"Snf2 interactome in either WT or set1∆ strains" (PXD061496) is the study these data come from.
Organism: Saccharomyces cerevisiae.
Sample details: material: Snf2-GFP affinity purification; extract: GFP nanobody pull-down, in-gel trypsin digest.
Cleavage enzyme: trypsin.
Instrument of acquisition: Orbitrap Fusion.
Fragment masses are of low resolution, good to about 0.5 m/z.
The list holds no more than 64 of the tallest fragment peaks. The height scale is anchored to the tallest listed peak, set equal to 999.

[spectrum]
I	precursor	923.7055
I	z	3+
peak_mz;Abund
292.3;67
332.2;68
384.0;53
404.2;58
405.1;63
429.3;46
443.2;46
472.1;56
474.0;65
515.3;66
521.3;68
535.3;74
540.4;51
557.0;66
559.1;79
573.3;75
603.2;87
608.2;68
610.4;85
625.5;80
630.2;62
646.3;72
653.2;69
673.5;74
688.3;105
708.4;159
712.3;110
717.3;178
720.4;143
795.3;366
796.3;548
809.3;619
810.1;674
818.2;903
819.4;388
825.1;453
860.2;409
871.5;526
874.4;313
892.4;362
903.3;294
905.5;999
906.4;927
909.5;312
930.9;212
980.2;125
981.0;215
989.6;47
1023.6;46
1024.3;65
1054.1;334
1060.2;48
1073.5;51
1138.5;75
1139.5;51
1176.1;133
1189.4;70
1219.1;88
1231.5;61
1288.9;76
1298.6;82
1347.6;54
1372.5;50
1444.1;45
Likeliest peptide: SSSASNEFVPN[Deamidated]TSDNNNNSNN[Deamidated]HNM[Oxidation]R, probability 0.10; else SSSASNEFVPNTSDN[Deamidated]NNNSNN[Deamidated]HNM[Oxidation]R, probability 0.10; else SSSASNEFVPN[Deamidated]TSDNNNN[Deamidated]SNNHNM[Oxidation]R, probability 0.05; else SSSASNEFVPN[Deamidated]TSDNNN[Deamidated]NSNNHNM[Oxidation]R, probability 0.05
Positional isomers that this scan does not fully resolve.
Neutral mass: 2768.095 Da
Marked peaks (first sequence): 573.3 y4+; 603.2 b12-H2O++ or b12-NH3++; 673.5 y11++; 688.3 y5+; 810.1 b8+; 818.2 b16-H2O++; 825.1 y14++; 892.4 b9-NH3+; 909.5 b9+; 930.9 y16++; 980.2 y17++; 989.6 b10-NH3+; 1054.1 y18++; 1219.1 y21++; 1231.5 y10+